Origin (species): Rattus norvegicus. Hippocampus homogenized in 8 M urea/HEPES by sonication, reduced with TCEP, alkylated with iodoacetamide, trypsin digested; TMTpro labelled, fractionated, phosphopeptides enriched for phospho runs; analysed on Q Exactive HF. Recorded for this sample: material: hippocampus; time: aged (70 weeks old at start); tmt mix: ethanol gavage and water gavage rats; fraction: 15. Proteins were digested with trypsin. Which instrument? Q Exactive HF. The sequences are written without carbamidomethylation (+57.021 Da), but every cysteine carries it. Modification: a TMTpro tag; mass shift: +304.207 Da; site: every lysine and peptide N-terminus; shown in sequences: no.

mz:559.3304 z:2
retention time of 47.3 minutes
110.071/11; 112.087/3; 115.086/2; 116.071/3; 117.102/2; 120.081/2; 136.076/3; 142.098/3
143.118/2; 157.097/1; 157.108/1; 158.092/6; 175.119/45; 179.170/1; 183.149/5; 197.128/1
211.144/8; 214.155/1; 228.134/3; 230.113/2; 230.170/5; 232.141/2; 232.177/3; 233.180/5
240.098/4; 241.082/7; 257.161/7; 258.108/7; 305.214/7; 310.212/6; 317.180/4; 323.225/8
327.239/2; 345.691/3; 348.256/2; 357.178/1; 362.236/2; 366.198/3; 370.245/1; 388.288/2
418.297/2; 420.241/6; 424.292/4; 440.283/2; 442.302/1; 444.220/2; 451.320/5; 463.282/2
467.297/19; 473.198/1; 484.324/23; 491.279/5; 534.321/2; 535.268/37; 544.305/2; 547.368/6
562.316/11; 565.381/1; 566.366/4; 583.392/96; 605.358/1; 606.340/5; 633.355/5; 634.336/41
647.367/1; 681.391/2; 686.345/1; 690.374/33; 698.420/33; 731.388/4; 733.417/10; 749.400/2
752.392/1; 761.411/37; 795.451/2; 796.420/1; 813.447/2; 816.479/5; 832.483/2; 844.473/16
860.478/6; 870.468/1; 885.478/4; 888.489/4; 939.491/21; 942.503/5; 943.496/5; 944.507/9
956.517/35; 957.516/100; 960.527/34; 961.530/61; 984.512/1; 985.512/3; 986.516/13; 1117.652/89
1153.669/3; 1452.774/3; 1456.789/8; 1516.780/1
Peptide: DDVPLVR, probability 0.99
Mods: only the fixed ones; Elemental formula: C43[13C]7H85N11[15N]2O15; Calculated mass: 1116.6464 Da; Precursor mass error: -0.1 ppm; Bond coverage: 6 of 6; Protein: Phosphatidylinositol 4,5-bisphosphate 5-phosphatase A (Inpp5j, Q9JMC1); Protein positions: 731-737; Precursor neutral mass: 1116.646 Da
Peak annotations: {"112.09": "imm(R-NH3)", "157.11": "y1-H2O", "158.09": "y1-NH3", "175.12": "y1", "257.16": "y2-NH3", "305.21": "cleaved tag", "310.21": "internal-VPL", "370.25": "y3-NH3", "420.24": "b1", "467.30": "y4-NH3", "484.32": "y4", "535.27": "b2", "566.37": "y5-NH3", "583.39": "y5", "606.34": "a3", "634.34": "b3", "681.39": "y6-NH3", "698.42": "y6", "731.39": "b4", "816.48": "a5", "844.47": "b5", "1117.65": "p"}